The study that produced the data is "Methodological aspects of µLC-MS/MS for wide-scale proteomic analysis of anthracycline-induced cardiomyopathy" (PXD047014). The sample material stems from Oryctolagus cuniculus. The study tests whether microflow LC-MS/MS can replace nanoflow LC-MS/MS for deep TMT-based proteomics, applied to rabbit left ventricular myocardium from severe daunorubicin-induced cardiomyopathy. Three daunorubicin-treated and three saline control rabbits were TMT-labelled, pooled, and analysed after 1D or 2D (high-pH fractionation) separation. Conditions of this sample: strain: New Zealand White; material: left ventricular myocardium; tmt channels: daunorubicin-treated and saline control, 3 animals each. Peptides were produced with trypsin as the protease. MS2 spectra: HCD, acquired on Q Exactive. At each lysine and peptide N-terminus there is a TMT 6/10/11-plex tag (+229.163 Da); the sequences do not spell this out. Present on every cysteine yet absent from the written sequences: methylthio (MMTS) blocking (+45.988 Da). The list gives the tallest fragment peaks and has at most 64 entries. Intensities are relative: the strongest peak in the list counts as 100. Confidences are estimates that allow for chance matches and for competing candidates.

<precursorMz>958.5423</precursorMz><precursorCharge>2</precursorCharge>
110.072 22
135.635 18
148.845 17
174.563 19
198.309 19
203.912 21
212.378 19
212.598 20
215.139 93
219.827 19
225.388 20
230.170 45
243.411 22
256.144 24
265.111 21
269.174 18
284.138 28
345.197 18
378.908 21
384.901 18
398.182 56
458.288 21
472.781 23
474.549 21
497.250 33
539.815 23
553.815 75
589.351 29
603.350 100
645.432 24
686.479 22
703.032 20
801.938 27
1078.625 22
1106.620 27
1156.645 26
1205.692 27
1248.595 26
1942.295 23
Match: DKPGSYVPWNVPV, 0.90
Precursor mass error: +4.8 ppm
Explained intensity: 46%
Backbone bonds with an ion: 5 of 12
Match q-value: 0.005
Residues the ladder does not order: K2-Y6, P8-N10, P12-V13
Marked peaks:
215.139,y2
230.170,whole tag
345.197,b1
398.182,internal-PWN
497.250,internal-VPWN
553.815,b6++
603.350,b7++
801.938,b10++
1078.625,a6
1106.620,b6
1205.692,b7